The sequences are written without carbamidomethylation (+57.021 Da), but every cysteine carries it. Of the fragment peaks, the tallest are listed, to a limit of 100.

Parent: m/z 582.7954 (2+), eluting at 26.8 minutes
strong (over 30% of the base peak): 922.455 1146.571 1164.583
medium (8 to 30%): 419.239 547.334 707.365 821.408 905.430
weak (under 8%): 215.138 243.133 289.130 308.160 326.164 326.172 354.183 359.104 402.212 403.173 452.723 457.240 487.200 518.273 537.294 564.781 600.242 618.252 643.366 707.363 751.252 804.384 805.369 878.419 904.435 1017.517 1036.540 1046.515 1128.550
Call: EITNCKPFR [firm]
Explained intensity: 77%
Bond coverage: 6 of 8
Protein match: TonB-dependent outer membrane receptor ChvT (chvT, A0A0H3CCA6)
Position in protein: 595-603
Cleavage: one end was not made by the enzyme
Order taken from the database: P7-R9
What each peak is: 215.138 [a2], 243.133 [b2], 289.130 [internal CK], 326.172 [b3-H2O], 354.183 [y5²⁺], 402.212 [y3-NH3], 403.173 [internal NCK], 419.239 [y3], 452.723 [y7-H2O²⁺], 518.273 [y8²⁺], 547.334 [y4], 600.242 [b5-H2O], 618.252 [b5], 707.365 [y5], 804.384 [y6-NH3], 821.408 [y6], 904.435 [y7-H2O], 905.430 [y7-NH3], 922.455 [y7], 1017.517 [y8-H2O], 1164.583 [p]

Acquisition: Organism(s): Caulobacter vibrioides NA1000. The sample: strain: NA1000; material: whole cells. Peptides were produced with trypsin as the protease. Data acquired on timsTOF Pro.